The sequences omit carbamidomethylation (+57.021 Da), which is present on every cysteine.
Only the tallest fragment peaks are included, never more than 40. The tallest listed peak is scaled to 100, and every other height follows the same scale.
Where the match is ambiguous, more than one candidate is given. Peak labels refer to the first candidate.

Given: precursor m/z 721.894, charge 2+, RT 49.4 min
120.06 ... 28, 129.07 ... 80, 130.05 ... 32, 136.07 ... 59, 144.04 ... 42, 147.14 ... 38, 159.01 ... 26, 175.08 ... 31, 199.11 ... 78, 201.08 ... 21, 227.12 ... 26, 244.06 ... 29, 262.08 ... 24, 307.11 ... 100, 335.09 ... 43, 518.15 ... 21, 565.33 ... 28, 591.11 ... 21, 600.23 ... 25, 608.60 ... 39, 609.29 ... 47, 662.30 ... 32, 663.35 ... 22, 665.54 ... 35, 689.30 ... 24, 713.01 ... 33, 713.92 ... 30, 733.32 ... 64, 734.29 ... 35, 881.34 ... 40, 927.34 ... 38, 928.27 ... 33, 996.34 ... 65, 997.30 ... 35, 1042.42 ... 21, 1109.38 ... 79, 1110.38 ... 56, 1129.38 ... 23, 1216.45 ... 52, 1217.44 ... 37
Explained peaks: 120.06 is immonium F, 175.08 is y1, 199.11 is a2, 227.12 is b2, 565.33 is y10^2, 608.60 is y11^2, 662.30 is y5, 665.54 is y12^2, 713.01 is p-18^2, 733.32 is y6, 734.29 is y6 isotope, 927.34 is y8, 1042.42 is y9, 1129.38 is y10, 1216.45 is y11, 1217.44 is y11 isotope
Likeliest peptide: LISSDGHAFIINR
Assignment confidence: 0.99
Mods: none; Monoisotopic mass: 1441.7678 Da; Explained intensity: 38%; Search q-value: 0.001; From protein: Elongin-C (A0A913XKJ3); Residues the ladder does not order: G6-H7, F9-N12

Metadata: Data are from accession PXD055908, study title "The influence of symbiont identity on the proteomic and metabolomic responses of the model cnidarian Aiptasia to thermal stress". This sample is of Exaiptasia diaphana origin. Sample details: material: host tissue fraction (symbionts removed). Proteolysis: trypsin. Spectra from Orbitrap Fusion Lumos, fragmentation method HCD. Expect fragment mass errors of up to 0.5 m/z.